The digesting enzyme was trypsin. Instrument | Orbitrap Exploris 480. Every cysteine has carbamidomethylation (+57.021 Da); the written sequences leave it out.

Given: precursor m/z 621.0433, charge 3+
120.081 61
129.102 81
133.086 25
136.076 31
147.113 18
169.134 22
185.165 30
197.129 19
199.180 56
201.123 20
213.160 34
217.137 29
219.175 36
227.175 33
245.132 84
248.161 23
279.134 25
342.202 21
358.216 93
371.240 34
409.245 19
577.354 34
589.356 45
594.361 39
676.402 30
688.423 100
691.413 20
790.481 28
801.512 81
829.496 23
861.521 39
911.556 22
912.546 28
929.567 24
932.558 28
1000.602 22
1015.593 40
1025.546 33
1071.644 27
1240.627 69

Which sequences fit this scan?
GKPPTLPVAAQLVDLLTK (prob. 0.99)

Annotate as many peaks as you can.
129.102 (y1-H2O) | 133.086 (b3-H2O 2+) | 147.113 (y1) | 169.134 (int(PV-CO)) | 185.165 (int(LV-CO)) | 197.129 (int(PV)) | 199.180 (int(LL-CO)) | 213.160 (int(LV)) | 227.175 (int(LL)) | 248.161 (y2) | 342.202 (int(DLL)) | 409.245 (int(PPTL)) | 589.356 (y5) | 594.361 (b6) | 688.423 (y6) | 691.413 (b7) | 790.481 (b8) | 801.512 (y7) | 829.496 (y16-H2O 2+) | 861.521 (b9) | 911.556 (y8-H2O) | 912.546 (y8-NH3) | 929.567 (y8) | 932.558 (b10) | 1000.602 (y9) | 1071.644 (y10)

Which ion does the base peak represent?
m/z 688.423 corresponds to y6, i.e. the last 6 residues (VDLLTK), charge 1+.

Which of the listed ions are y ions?
y1, y2, y5, y6, y7, y8, y9 and y10.

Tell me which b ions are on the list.
b6, b7, b8, b9 and b10.

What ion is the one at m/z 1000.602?
Ion y9 is the peak at m/z 1000.602: the last 9 residues (AQLVDLLTK), charge 1+.